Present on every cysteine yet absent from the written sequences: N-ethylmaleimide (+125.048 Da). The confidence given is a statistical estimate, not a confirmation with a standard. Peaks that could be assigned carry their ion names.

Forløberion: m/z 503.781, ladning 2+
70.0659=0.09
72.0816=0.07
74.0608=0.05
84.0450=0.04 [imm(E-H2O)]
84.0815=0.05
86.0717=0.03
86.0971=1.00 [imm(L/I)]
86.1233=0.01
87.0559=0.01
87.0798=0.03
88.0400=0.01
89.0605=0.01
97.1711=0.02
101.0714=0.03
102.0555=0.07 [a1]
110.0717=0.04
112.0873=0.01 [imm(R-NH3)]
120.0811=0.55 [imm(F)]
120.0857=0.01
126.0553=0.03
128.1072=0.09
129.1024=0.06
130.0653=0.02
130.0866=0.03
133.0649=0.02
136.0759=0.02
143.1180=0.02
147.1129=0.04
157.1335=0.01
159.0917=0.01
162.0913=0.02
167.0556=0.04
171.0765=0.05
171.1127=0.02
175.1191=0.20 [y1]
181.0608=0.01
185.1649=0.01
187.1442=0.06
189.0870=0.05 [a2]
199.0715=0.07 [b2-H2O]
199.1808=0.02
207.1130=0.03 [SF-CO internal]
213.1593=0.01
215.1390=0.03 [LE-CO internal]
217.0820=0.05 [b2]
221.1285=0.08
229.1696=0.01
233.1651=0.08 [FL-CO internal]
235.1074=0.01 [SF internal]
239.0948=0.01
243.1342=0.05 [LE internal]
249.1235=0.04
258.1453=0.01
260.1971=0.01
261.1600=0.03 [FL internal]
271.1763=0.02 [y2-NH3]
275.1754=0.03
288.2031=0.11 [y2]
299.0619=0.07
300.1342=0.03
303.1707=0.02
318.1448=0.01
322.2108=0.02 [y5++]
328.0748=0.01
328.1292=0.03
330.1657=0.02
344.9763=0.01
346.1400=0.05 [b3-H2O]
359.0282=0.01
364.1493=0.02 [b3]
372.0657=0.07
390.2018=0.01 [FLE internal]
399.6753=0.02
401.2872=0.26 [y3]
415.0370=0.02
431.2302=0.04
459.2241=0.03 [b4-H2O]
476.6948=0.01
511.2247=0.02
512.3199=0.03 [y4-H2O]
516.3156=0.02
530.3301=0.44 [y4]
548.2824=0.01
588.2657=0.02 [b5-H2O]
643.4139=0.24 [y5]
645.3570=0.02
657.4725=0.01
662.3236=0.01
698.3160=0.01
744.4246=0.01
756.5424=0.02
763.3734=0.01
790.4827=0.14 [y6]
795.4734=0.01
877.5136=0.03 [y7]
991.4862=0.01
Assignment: ESFLELLR 0.99
Modified residues: none; Theoretical neutral mass: 1005.5495 Da; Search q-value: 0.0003; Observed mass: 1005.547 Da; Residues whose order the peaks leave open: none

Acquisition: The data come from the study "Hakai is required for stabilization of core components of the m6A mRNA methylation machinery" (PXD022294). Species of origin: Drosophila melanogaster. Digestion of the proteins employed trypsin. MS2 spectra: HCD, acquired on Q Exactive Plus.